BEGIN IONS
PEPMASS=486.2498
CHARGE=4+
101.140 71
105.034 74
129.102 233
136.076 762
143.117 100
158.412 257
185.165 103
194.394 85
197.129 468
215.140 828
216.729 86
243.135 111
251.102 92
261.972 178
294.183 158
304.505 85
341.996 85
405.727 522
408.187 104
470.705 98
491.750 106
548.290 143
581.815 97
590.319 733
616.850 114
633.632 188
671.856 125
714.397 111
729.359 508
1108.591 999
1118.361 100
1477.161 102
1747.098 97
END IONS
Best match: EILEDYAGGMRDGLKFK
Estimated confidence: 0.90
Mods: none; Chemical formula: C86H136N22O27S; Calculated monoisotopic mass: 1940.9666 Da; Mass error: +1.8 ppm; Share of listed intensity explained: 57%; Source protein: NADH-quinone oxidoreductase subunit F (nuoF, P31979); Residues: 272-288; Taxon: Escherichia coli; Residues the ladder does not order: E1-I2, L3-E4, G8-K15, F16-K17
What each peak is: 1108.59 y10, 215.14 a2, 136.08 Imm-Y, 590.32 y11++, 729.36 y13++, 129.10 y1-H2O, 294.18 y2, 671.86 y12++, 243.14 b2, 581.82 y11-NH3++

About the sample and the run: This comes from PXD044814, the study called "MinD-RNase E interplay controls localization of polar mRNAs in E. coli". Source species: Escherichia coli. Experimental condition: strain: chi1488 (minicell-producing); material: minicells (cell poles); extract: anti-GFP pull-down of MS2-GFP-bound RNA, on-bead tryptic digest. The peptides come from proteins digested with trypsin. MS used: Q Exactive Plus. Charge deconvolution was applied to those fragments whose charge was readable.